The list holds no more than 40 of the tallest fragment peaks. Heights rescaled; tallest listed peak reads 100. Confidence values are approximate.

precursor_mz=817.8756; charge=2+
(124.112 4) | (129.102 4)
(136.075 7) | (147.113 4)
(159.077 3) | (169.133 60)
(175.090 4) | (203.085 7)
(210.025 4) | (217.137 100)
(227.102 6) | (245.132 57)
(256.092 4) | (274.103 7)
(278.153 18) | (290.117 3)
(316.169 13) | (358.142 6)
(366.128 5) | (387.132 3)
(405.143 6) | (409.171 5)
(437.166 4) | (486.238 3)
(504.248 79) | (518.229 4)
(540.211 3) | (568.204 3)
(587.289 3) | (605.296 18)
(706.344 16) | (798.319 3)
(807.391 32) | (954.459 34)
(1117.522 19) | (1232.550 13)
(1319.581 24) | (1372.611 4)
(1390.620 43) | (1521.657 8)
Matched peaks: y1 +K 147.11 | y2 +M 278.15 | y4 +PE 504.25 | y5 +T 605.30 | y6 +T 706.34 | y7 +T 807.39 | y8 +F 954.46 | y9 +Y 1117.52 | y10 +D 1232.55 | y11 +S 1319.58 | y12 +A 1390.62 | y13 +M 1521.66 | b2 +IM 245.13 | b3 +A 316.17 | b5 +SD 518.23 | y1-H2O 129.10 | y4-H2O 486.24 | y5-H2O 587.29 | y12-H2O 1372.61 | a2 217.14 | internal AS 159.08 | internal MA-CO 175.09 | internal MA 203.09 | internal PE 227.10 | internal ASD-H2O 256.09 | internal ASD 274.10 | internal MAS 290.12 | internal PEM 358.14 | internal SDY 366.13 | internal MASD 405.14 | internal ASDY 437.17 | imm. Y 136.08
Ranking: {"IMASDYFTTTPEMK": "99%"}
Modifications: none
Elemental formula: C72H111N15O24S2
Precursor error: -0.1 ppm
Matched intensity: 87%
Measured neutral mass: 1633.737 Da
Order not fixed by the main ion series: P11-E12

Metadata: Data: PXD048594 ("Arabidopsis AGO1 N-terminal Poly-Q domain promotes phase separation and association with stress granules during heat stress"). Sample species: Arabidopsis thaliana. Sample conditions: material: seedlings, GFP immunoprecipitate. Proteolytic enzyme: trypsin. Which instrument? Q Exactive Plus.